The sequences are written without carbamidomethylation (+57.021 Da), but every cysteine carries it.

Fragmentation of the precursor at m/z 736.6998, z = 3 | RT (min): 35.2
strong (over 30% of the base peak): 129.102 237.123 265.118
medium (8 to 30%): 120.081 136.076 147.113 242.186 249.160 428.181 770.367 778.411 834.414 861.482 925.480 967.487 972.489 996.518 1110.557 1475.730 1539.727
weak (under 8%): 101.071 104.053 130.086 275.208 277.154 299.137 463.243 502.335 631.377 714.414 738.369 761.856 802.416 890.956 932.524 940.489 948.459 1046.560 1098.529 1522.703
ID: TYYLKPSNMNAFM(ox)ENLKK
Reliability: 99%
Modified residues: oxidation on M13; Elemental formula: C99H154N24O29S2; Mass error: +0.9 ppm; Backbone bonds with an ion: 13 of 17; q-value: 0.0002; Species: Homo sapiens; Neutral mass: 2207.078 Da; Order taken from the database: T1-Y2, P6-N8, N15-L16
Fragment assignments: 237.123: a2; 129.102: y1-H2O; 265.118: b2; 136.076: imm Y; 770.367: y13++; 428.181: b3; 925.480: y7; 834.414: y14++; 1539.727: y13; 996.518: y8; 778.411: y6; 242.186: int. LK; 972.489: y16++; 967.487: b8; 861.482: y7-CH4SO; 1475.730: y13-CH4SO; 147.113: y1; 120.081: imm F; 1110.557: y9; 249.160: int. YL-CO; 104.053: imm M; 714.414: y6-CH4SO; 631.377: y5; 738.369: y13-CH4SO++; 761.856: y13-NH3++; 275.208: y2; 932.524: y8-CH4SO; 802.416: y14-CH4SO++; 1046.560: y9-CH4SO; 940.489: y16-CH4SO++; 130.086: y1-NH3; 299.137: int. PSN; 1522.703: y13-NH3; 463.243: y7++; 890.956: y15++; 502.335: y4; 277.154: int. YL; 1098.529: b9

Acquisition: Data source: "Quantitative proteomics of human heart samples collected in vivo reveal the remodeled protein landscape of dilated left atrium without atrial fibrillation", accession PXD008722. The material is from Homo sapiens. Proteins were digested with trypsin. The instrument in this experiment was Q Exactive; ions were fragmented by HCD.